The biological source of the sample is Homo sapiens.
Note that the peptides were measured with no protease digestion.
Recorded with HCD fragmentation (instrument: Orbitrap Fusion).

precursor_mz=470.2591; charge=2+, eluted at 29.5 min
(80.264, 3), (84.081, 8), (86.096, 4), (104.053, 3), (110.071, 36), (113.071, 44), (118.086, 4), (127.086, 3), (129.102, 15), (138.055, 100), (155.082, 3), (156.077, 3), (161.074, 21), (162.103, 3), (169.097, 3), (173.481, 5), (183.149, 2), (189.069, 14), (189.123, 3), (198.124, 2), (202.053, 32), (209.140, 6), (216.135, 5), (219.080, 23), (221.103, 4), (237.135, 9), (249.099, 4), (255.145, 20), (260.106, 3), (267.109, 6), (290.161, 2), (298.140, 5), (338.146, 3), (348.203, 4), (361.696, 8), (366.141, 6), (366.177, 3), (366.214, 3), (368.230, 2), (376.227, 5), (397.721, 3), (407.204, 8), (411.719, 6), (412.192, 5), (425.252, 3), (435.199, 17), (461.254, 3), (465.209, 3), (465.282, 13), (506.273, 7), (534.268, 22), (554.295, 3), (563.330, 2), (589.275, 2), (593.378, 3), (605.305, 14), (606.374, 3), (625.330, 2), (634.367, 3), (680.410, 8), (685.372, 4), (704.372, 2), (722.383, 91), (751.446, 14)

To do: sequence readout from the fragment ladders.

The neutral mass calculated from the precursor m/z 470.2591 and charge 2+ is 938.504 Da.

Starting from water plus a proton (19.018), the y series reads from the C-terminus:
y1 118.086: +99.068 = V
y2 255.145: +137.059 = H
y3 368.230: +113.085 = L/I
y4 465.282: +97.052 = P
y5 593.378: +128.096 = K
y6 680.410: +87.032 = S
y7 751.446: +71.036 = A
Delta mass, final y ion to intact peptide (MH+): 188.06 = a gap consistent with G + M, or S + T

Reading from the N-terminal end, the b series starts at a proton (1.007):
b2 189.069: +188.062 = a gap consistent with G + M, or S + T
b3 260.106: +71.037 = A
b ion 685.372: +425.266 = a gap that this step does not resolve
Last b ion to MH+ minus water: 236.13 = a gap consistent with H + V

Together the steps give [188.062 Da]ASKPLHV, with each open stretch written as its mass. L is written for L/I.

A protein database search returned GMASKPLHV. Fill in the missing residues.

GM weighs 188.062, for the gap of 188.062.
Peptide mass: 938.501 Da (calculated).

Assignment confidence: 99%
Annotation:
ion	m/z
imm(H)	110.071
a2	161.074
y2	255.145
b2	189.069
y7	751.446
y4	465.282
y2-H2O	237.135
y6	680.410
imm(K-NH3)	84.081
b8^2+	411.719
y7^2+	376.227
b7	685.372
imm(L/I)	86.096
y1	118.086
internal PLH	348.203
y5	593.378
imm(M)	104.053
b3	260.106
p-H2O^2+	461.254
y3	368.230
Likely interfering peptide: AM(ox)PAEHVAV (2+), giving y2 189.123, b2 219.080, y4 425.252, y5 554.295, y6 625.330, y7 722.383